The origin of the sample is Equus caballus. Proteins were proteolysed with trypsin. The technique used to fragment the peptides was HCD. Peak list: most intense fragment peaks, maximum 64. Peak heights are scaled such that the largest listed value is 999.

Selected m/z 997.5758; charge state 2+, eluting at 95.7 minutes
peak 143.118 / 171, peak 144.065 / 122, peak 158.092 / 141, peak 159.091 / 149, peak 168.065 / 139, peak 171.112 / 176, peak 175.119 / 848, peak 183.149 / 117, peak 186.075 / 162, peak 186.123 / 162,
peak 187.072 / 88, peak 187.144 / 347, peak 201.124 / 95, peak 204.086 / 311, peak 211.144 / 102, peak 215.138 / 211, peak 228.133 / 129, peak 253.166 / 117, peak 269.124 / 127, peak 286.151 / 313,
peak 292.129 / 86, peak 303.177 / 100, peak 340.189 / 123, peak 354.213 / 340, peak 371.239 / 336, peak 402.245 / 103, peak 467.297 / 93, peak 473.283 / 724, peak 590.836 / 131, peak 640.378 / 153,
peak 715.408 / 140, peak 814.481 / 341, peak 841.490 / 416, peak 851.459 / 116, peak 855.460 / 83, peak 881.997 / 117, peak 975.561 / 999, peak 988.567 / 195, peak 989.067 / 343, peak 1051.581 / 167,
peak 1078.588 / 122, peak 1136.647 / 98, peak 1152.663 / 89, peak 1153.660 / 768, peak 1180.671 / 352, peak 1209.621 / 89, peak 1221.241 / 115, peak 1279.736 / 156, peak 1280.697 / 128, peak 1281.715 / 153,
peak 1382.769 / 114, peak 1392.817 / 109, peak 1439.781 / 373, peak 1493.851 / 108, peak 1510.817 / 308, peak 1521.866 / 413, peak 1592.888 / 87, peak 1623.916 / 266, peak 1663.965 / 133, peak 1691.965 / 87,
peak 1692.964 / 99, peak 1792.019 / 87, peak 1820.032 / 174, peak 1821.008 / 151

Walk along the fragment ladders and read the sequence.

The precursor m/z of 997.5758 at charge 2+ translates to a neutral mass of 1993.137 Da.

y series, C-terminal end first, starting from the mass of water plus a proton (19.018):
y1 175.119: +156.101 = R
y2 303.177: +128.058 = Q
y3 402.245: +99.068 = V
y4 473.283: +71.038 = A
y6 715.408: +242.125 = maybe E + L/I, or K + N; order not shown
y7 814.481: +99.073 = V
y 1153.660: +339.179 = a stretch that the mass alone does not identify
y 1281.715: +128.055 = Q
y 1382.769: +101.054 = T
y 1439.781: +57.012 = G
y 1510.817: +71.036 = A
y 1623.916: +113.099 = L/I
Last y ion to MH+: 370.23 = a stretch that the mass alone does not identify

Reading the b ions from the N-terminus, with a proton (1.007) as the start:
b2 215.138: +214.131 = maybe L/I + T; order not shown
b3 371.239: +156.101 = R
b 841.490: +470.251 = a stretch that the mass alone does not identify
b 1180.671: +339.181 = a stretch that the mass alone does not identify
b 1279.736: +99.065 = V
b 1392.817: +113.081 = L/I
b 1521.866: +129.049 = E
b 1592.888: +71.022 = A
b 1691.965: +99.077 = V
b 1820.032: +128.067 = Q
The whole peptide (MH+ - H2O) lies 156.10 above the last b ion, matching R

From these steps alone: <gap 214.131>RLAGTQ<gap 339.181>VLEAVQR. Each L may be isoleucine.

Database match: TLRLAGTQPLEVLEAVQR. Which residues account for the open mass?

214.131 = TL (calculated 214.132)
339.181 = PLE (calculated 339.179)
Peptide mass: 1993.132 Da (calculated).

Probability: 99%
Identified fragments: y1 (175.119); y10 (1153.660); y4 (473.283); b8 (841.490); b14 (1521.866); y13 (1439.781); b11 (1180.671); a2 (187.144); parent-NH3(2+) (989.067); y7 (814.481); b3-NH3 (354.213); b3 (371.239); y2-NH3 (286.151); y14 (1510.817); y15 (1623.916); b2 (215.138); parent-H2O(2+) (988.567); int AV (171.112); b17 (1820.032); int AV-CO (143.118); b12 (1279.736); b12(2+) (640.378); y11 (1281.715); y1-NH3 (158.092); y6 (715.408); a16 (1663.965); b11(2+) (590.836); int VQ (228.133); int PLE (340.189); int PL-CO (183.149); y16-NH3(2+) (881.997); y12 (1382.769); b13 (1392.817); y3 (402.245); int PL (211.144); y2 (303.177); b16 iso1 (1692.964); b4-NH3 (467.297); b15 (1592.888); b16 (1691.965)